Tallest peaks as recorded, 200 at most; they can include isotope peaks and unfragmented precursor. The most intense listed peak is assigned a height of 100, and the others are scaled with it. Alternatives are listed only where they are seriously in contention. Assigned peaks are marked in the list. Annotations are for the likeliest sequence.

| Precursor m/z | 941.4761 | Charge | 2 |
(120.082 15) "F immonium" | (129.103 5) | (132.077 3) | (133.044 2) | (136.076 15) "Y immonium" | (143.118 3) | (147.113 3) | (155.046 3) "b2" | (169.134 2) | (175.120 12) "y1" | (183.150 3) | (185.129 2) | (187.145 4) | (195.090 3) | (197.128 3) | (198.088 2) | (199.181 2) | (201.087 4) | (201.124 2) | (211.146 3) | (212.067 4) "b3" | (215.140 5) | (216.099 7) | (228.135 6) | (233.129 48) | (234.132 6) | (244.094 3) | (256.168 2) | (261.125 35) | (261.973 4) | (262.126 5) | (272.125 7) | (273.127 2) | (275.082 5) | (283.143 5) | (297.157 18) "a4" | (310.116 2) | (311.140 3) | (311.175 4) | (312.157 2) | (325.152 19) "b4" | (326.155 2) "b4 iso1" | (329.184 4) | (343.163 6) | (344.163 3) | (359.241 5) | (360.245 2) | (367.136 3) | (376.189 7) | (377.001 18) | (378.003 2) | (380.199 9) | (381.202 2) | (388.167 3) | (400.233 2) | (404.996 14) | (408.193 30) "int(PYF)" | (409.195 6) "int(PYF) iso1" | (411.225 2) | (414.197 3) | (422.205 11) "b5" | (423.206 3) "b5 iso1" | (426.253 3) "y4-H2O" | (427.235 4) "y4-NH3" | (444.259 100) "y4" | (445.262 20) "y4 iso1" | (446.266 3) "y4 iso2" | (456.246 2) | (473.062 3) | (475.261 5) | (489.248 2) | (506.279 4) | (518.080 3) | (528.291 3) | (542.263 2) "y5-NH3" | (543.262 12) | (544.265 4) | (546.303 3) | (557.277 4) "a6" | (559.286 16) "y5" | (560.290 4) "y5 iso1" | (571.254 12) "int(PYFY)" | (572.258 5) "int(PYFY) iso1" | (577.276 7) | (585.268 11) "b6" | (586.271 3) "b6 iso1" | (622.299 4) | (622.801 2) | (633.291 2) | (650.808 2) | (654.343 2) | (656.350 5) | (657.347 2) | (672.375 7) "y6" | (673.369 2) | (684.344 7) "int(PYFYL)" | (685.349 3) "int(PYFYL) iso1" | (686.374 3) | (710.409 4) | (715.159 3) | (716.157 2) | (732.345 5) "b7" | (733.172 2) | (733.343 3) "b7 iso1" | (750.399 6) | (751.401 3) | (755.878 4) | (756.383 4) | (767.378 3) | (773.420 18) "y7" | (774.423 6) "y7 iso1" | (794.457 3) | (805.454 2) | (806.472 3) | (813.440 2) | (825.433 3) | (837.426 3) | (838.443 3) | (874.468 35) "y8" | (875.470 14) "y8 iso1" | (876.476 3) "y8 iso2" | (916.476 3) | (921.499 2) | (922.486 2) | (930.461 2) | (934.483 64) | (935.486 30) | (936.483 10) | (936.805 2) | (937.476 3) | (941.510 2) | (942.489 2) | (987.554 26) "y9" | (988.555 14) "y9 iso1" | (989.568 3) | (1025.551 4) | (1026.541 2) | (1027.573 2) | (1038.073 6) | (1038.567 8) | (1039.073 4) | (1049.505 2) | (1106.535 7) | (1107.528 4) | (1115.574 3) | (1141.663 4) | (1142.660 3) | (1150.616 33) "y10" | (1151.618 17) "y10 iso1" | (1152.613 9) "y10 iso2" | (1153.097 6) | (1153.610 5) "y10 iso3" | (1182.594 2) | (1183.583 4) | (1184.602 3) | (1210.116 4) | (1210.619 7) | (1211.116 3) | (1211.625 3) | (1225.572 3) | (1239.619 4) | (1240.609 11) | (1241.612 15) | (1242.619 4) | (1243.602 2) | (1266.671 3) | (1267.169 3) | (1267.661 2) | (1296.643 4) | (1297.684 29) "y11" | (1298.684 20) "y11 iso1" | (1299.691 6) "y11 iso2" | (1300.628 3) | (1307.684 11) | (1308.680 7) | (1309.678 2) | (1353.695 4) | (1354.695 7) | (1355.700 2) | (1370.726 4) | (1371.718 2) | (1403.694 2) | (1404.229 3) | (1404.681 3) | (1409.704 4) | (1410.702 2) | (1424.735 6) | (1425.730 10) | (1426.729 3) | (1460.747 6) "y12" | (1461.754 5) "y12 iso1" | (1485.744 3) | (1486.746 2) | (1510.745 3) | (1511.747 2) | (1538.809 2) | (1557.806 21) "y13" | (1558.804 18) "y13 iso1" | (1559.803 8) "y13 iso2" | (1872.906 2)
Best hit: GN(-17.03)GIPYFYLTTLDPTAR, probability 0.70; something else, probability 0.30

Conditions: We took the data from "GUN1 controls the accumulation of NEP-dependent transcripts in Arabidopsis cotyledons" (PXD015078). Organism: Arabidopsis thaliana. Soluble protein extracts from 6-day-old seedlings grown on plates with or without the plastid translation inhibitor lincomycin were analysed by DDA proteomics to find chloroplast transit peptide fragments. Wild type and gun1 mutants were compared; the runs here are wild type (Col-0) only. Recorded for this sample: strain: Col-0; genotype: wild type; material: seedlings (cotyledons); treatment: none (no lincomycin); time: 6 days after sowing; extract: soluble protein fraction. The digest was prepared with trypsin. What were the spectra measured on? Q Exactive.